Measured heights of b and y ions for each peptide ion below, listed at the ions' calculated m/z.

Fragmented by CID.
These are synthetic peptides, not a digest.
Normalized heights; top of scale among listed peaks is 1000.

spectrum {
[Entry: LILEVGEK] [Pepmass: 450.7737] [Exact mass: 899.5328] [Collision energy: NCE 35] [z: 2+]
- 227.175	300 "b2+"
- 333.177	20 "y3+"
- 337.690	20 "y6++"
- 340.259	30 "b3+"
- 432.245	50 "y4+"
- 469.302	20 "b4+"
- 561.288	80 "y5+"
- 568.370	10 "b5+"
- 625.392	20 "b6+"
- 674.372	1000 "y6+"
- 787.456	30 "y7+"
}

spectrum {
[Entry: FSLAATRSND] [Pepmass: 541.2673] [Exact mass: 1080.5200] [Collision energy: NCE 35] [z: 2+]
- 235.108	140 "b2+"
- 248.088	40 "y2+"
- 296.638	30 "y5++"
- 332.156	20 "y6++"
- 335.120	100 "y3+"
- 348.192	120 "b3+"
- 367.675	30 "y7++"
- 374.211	60 "b7++"
- 417.727	50 "b8++"
- 419.229	310 "b4+"
- 424.217	400 "y8++"
- 467.733	60 "y9++"
- 474.749	860 "b9++"
- 490.266	220 "b5+"
- 491.221	470 "y4+"
- 591.314	80 "b6+"
- 592.269	590 "y5+"
- 663.306	1000 "y6+"
- 734.343	730 "y7+"
- 747.415	300 "b7+"
- 834.447	130 "b8+"
- 847.427	380 "y8+"
- 934.459	60 "y9+"
- 948.490	30 "b9+"
}

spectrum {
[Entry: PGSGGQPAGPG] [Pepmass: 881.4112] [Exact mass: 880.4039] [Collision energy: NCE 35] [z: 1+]
- 299.135	30 "b4+"
- 356.156	50 "b5+"
- 398.203	770 "y5+"
- 484.215	1000 "b6+"
- 526.262	50 "y6+"
- 581.268	80 "b7+"
- 583.283	50 "y7+"
- 640.305	40 "y8+"
- 652.305	730 "b8+"
- 709.326	860 "b9+"
- 727.337	130 "y9+"
- 784.358	100 "y10+"
- 806.379	100 "b10+"
}